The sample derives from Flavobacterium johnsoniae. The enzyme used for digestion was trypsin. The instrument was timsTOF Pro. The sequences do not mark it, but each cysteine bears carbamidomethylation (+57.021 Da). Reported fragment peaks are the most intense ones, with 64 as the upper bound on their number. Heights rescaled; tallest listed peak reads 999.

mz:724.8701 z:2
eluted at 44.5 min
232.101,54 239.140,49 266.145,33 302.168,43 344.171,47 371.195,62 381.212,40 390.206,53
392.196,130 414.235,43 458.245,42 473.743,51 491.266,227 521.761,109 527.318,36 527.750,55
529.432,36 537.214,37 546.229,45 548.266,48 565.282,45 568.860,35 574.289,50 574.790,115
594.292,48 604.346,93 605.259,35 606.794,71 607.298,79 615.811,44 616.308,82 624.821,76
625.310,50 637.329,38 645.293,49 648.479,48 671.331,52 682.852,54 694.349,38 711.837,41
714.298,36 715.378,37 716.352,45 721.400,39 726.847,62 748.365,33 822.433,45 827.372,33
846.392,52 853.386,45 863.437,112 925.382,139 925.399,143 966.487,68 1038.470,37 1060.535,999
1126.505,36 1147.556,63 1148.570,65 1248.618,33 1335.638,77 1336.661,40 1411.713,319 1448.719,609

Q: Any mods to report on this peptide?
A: Yes, it is modified: deamidation on Q7.

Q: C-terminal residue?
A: K, that is, lysine.

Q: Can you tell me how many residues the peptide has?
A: Length: 13 residues.

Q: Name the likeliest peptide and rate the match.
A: ISTSPTQ[Deamidated]EIVMNK
Estimated confidence: 0.95

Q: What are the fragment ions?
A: y_9+ at 1060.54, y_4+ at 491.27, y_3+ at 392.20, y_9-H2O++ at 521.76, y_5+ at 604.35, y_11-NH3++ at 616.31, y_12+ at 1335.64, y_11++ at 624.82, y_10+ at 1147.56, b_4-H2O+ at 371.20, y_10++ at 574.29, b_7+ at 716.35, y_10-H2O++ at 565.28, y_11-H2O++ at 615.81, b_3+ at 302.17, internal IVMN at 458.25, y_6-H2O+ at 715.38, b_8-H2O+ at 827.37, y_11+ at 1248.62

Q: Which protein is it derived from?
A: Peptidase family M28 (SAMN05444388_103440, A0A1M5LFZ9), residues 313 to 325.

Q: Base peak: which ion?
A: The annotation at m/z 1060.535 is y_9+, which stands for the last 9 residues (PTQEIVMNK), charge 1+.

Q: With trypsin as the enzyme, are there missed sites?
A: No missed sites.